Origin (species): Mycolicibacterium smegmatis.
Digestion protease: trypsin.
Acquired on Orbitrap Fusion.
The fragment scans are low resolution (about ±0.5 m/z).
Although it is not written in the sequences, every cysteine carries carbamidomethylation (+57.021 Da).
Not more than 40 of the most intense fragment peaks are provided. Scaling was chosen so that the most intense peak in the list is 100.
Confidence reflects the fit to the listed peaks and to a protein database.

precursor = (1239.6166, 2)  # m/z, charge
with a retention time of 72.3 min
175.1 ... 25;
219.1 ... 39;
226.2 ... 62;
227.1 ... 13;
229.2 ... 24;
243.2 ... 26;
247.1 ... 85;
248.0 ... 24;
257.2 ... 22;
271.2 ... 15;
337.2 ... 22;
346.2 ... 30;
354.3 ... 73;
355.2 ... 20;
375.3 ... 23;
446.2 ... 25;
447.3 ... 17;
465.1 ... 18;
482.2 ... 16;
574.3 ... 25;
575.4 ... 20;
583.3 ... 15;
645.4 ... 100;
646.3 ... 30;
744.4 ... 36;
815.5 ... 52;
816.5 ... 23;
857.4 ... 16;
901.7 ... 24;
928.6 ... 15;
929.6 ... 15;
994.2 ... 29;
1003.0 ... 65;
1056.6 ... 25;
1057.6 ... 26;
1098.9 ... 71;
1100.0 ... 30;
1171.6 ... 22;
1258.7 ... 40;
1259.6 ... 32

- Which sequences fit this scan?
  VFVEPQQGATYSDQLAVAQAAER (99%)

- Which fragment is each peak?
  y6 645.4
b2 247.1
y8 815.5
y12 1258.7
a2 219.1
y7 744.4
y12 13C 1259.6
b3 346.2
y6 13C 646.3
b10 1057.6
y1 175.1
y5 574.3
y10 1056.6
y4 446.2
b2-18 229.2
y3 375.3
y8 13C 816.5
y11 1171.6
a8 857.4
y9 928.6

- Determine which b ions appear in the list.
  b2, b3 and b10.

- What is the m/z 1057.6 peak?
  The peak at m/z 1057.6 belongs to b10, i.e. the first 10 residues (VFVEPQQGAT), charge 1+.

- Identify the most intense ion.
  m/z 645.4 corresponds to y6, i.e. the last 6 residues (AQAAER), charge 1+.